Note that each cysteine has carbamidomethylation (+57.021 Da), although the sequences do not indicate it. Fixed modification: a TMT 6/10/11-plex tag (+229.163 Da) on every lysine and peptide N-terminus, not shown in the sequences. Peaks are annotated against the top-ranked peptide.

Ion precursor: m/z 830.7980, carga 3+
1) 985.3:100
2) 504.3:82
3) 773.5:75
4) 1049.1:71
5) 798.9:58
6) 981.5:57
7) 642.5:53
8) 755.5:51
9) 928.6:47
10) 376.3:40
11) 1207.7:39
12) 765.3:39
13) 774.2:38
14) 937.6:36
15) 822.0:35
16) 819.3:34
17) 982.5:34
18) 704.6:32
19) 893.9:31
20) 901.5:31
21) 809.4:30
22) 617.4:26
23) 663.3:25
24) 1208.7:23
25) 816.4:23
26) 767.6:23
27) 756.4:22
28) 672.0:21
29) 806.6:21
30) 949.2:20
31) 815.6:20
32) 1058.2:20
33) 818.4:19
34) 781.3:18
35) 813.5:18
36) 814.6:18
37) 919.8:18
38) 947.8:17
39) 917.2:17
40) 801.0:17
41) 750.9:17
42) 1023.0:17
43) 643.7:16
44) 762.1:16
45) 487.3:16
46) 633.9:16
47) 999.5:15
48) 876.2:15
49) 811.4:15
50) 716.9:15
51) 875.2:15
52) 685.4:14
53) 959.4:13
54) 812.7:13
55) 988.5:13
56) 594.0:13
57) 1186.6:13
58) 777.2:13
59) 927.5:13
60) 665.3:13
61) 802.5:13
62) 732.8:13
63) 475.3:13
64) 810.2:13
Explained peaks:
376.3  y1
504.3  y2
617.4  y3
704.6  y4
594.0  y8++
642.5  y9++
755.5  y11++
981.5  b7
1207.7  b9
716.9  b11++
773.5  b12++
893.9  b14++
937.6  b15++
1058.2  b17++
487.3  y2-NH3
985.3  b16-H2O++
1049.1  b17-H2O++
982.5  b7 isotope
1208.7  b9 isotope
Interpretation: DISTSTFPEPQLLQSIQK - probable
Calculated mass: 2489.3783 Da; Error: -2.5 ppm; Matched intensity: 47%; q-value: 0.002; Measured neutral mass: 2489.372 Da; Stretches of unproven order: D1-F7, P8-E9, L13-Q14

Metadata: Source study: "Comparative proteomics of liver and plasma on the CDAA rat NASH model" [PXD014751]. Taxon: Rattus norvegicus. Sample details: strain: Han Wistar (RjHan:WI); time: 12 weeks on diet; diet: CDAA and CSAA animals mixed in one TMT plex. The peptides come from proteins digested with trypsin. MS instrument: Orbitrap Fusion Lumos | fragmentation: CID. Fragment m/z values are accurate only to about 0.5.